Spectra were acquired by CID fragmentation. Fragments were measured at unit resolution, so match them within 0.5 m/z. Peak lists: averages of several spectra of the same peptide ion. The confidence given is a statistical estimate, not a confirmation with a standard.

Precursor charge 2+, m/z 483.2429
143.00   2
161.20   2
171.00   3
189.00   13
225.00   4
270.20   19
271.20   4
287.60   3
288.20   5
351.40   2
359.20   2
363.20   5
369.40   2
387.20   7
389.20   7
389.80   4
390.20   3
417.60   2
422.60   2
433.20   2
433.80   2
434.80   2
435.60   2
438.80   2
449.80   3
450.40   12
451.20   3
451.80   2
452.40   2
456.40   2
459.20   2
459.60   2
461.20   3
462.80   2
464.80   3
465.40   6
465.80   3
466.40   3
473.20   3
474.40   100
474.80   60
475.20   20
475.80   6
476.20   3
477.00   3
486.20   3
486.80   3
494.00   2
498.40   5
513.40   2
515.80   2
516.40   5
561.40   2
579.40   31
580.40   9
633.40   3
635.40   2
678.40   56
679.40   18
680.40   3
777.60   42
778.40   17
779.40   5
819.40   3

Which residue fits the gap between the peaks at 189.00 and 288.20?
The spacing comes out at 99.20. That corresponds to valine (V), residue mass 99.07.

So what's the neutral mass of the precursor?
964.471 Da, the result of (m/z minus 1.00728) times 2.

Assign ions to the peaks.
p-H2O^2 474.40, y_6 678.40, y_7 777.60, y_5 579.40, b_3-H2O 270.20, y_6 M+1 679.40, y_7 M+1 778.40, b_2 189.00, y_4 450.40, y_5 M+1 580.40, b_4 387.20, b_3 288.20, y_3 363.20, b_5-H2O 498.40, b_5 516.40, y_4 M+1 451.20, b_8 819.40, y_5-H2O 561.40, a_2 161.20, y_4-NH3 433.20

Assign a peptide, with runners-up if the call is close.
STVVESSEK
Chance of being right: 99%
Competing matches: n/a

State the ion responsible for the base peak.
The ion p-H2O^2 accounts for m/z 474.40: the whole peptide after loss of water.

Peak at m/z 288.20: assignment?
That peak, m/z 288.20, is b_3: the first 3 residues (STV), charge 1+.